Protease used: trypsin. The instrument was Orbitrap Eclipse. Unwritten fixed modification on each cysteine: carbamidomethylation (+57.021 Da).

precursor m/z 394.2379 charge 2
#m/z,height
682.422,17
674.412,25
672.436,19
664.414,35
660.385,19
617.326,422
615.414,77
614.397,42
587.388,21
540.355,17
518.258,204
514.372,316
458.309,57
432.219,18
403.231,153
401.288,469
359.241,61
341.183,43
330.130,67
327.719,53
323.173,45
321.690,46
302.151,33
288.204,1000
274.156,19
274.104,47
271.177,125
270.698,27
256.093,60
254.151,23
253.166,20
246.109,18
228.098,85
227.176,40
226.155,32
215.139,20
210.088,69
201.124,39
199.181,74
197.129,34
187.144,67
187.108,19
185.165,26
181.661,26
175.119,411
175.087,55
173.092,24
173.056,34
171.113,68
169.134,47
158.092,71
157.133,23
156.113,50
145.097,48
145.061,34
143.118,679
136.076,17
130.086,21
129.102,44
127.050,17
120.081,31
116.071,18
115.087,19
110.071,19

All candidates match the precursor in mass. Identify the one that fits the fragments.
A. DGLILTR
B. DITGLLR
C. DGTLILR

C
Count the b and y ions that match: 4 for A, 5 for B and 8 for C.

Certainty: 99%
Explained peaks: a2 at 145.061; y1-NH3 at 158.092; b2 at 173.056; y1 at 175.119; int(TL-CO) at 187.144; int(TL-H2O) at 197.129; int(LI-CO) at 199.181; int(TL) at 215.139; int(LI) at 227.176; a3 at 246.109; b3-H2O at 256.093; y2-NH3 at 271.177; b3 at 274.104; y2 at 288.204; y6-H2O++ at 327.719; y3 at 401.288; y4 at 514.372; y5 at 615.414; y6 at 672.436